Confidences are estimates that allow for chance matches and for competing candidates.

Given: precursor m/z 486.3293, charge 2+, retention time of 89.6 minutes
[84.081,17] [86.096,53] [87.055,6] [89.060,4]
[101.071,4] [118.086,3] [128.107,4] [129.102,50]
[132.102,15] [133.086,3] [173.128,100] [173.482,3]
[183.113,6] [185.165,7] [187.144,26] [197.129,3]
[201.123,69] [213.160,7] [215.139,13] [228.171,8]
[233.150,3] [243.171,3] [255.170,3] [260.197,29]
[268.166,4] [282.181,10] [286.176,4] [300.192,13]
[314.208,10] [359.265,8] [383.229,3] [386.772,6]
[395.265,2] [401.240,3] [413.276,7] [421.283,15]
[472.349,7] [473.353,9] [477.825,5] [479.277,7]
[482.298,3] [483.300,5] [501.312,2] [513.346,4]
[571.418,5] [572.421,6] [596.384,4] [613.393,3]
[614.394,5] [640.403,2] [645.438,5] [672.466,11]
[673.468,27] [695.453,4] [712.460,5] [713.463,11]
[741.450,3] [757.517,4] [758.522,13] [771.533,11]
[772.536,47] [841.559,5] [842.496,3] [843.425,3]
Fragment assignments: 132.102 = y1 +L; 260.197 = y2 +K; 359.265 = y3 +V; 472.349 = y4 +L; 571.418 = y5 +V; 672.466 = y6 +T; 771.533 = y7 +V; 201.123 = b2 +SL; 300.192 = b3 +V; 401.240 = b4 +T; 613.393 = b6 +VL; 712.460 = b7 +V; 243.171 = y2-NH3; 183.113 = b2-H2O; 282.181 = b3-H2O; 383.229 = b4-H2O; 482.298 = b5-H2O; 173.128 = a2; 185.165 = int. LV-CO; 213.160 = int. LV; 228.171 = int. VK; 314.208 = int. LVT; 413.276 = int. LVTV; 84.081 = Imm-K-NH3; 86.096 = Imm-L/I
What it could be:
#1 SLVTVLVKL	0.99
Theoretical neutral mass: 970.6427 Da; Precursor error: +1.4 ppm; From protein: Translocation protein SEC63 homolog (SEC63, Q9UGP8); Precursor neutral mass: 970.644 Da; Residues the ladder does not order: S1-L2

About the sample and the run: The sample under study is from Homo sapiens. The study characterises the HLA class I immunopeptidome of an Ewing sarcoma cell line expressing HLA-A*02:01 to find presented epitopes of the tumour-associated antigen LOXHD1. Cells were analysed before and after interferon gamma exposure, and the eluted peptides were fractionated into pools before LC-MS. Conditions of this sample: run type: fraction series; strain: SK-N-MC expressing HLA-A*02:01; material: cells; health: Ewing sarcoma; treatment: interferon gamma; dose: 100 IU/mL; time: 24 h; extract: HLA class I peptides (bb7.2 immunoprecipitation); fraction: 1. No enzymatic digestion preceded the measurement of these peptides. Which instrument and fragmentation? Orbitrap Fusion and HCD.